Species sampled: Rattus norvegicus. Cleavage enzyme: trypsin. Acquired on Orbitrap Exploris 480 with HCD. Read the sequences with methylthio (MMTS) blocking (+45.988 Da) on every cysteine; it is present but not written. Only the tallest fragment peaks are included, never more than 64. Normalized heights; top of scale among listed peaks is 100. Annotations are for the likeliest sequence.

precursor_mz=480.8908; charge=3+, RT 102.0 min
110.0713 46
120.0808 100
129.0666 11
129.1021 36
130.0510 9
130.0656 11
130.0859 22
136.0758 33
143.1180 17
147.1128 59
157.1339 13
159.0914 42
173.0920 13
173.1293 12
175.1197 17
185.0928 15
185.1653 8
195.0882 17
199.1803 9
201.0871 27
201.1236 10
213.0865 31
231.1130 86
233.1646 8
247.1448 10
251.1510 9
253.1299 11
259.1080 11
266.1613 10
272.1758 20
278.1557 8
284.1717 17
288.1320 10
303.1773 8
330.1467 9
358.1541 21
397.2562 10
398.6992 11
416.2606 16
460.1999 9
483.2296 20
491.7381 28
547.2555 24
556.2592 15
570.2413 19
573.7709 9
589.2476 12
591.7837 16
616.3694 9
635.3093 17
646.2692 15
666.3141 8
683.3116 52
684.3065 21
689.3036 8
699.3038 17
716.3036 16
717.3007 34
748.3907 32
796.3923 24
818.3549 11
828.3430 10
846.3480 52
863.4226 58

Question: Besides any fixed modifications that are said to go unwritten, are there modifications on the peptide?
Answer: Yes. Present: cyclisation to pyroglutamate on the N-terminus.

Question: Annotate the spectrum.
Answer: {"147.1128": "y1", "284.1717": "y2", "397.2562": "y3", "683.3116": "y5", "796.3923": "y6", "398.6992": "y6(2+)", "491.7381": "y7(2+)", "556.2592": "y8(2+)", "591.7837": "y9(2+)", "259.1080": "b2", "330.1467": "b3", "129.1021": "y1-H2O", "130.0859": "y1-NH3", "266.1613": "y2-H2O", "483.2296": "y7-NH3(2+)", "547.2555": "y8-H2O(2+)", "570.2413": "b9-H2O(2+)", "231.1130": "a2", "173.0920": "int AE-CO", "201.0871": "int AE", "251.1510": "int HL", "110.0713": "immonium H", "120.0808": "immonium F", "159.0914": "immonium W"}

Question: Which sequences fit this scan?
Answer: [Gln->pyro-Glu]-QFAEWICHLHK, almost certain, 99%

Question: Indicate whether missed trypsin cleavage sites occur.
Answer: None present.

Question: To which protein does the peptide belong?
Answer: Exosome RNA helicase MTR4 (Mtrex, A0A8I5ZXU0), residues 291 to 301.

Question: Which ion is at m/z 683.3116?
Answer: m/z 683.3116: y5, the last 5 residues (CHLHK), charge 1+.

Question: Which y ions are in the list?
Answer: y1, y2, y3, y5, y6, y7, y8 and y9.